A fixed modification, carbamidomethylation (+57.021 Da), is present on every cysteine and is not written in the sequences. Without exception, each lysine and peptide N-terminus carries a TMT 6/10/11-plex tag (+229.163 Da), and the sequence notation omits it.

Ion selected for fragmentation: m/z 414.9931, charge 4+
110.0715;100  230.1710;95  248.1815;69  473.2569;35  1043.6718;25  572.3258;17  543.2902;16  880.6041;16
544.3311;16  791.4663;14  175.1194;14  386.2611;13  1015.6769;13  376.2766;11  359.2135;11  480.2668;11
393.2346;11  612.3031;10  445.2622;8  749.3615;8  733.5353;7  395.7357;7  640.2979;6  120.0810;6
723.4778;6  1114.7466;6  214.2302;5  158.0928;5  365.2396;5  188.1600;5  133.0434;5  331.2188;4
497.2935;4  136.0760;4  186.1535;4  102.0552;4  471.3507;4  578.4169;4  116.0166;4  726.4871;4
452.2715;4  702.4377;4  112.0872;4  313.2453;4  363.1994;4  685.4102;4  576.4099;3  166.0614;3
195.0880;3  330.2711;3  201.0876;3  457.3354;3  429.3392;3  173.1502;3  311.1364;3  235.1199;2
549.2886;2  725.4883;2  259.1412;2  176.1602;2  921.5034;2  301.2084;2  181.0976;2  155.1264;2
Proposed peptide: YSCHFKK
Est. probability: 99%
Precursor mass error: +0.4 ppm
Matched intensity: 43%
Bond coverage: 6 of 6
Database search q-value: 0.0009
From protein: Prolyl endopeptidase (PREP, P48147)
Protein positions: 76-82
Protein's organism: Homo sapiens
Precursor neutral mass: 1655.943 Da
Residues whose order the peaks leave open: none
Ions assigned:
imm H 110.0715
intact tag 230.1710
y3 880.6041
y1 376.2766
b2 480.2668
b1 393.2346
a3 612.3031
y2 733.5353
b3 640.2979
imm F 120.0810
a1 365.2396
imm C(cam) 133.0434
imm Y 136.0760
a2 452.2715

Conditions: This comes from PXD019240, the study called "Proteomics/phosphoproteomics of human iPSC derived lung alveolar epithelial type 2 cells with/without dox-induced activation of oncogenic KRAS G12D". Material from Homo sapiens was analysed. Cleavage enzyme: trypsin. Run on Q Exactive HF-X. Fragment m/z values are singly charged equivalents where a charge could be assigned, and as recorded otherwise.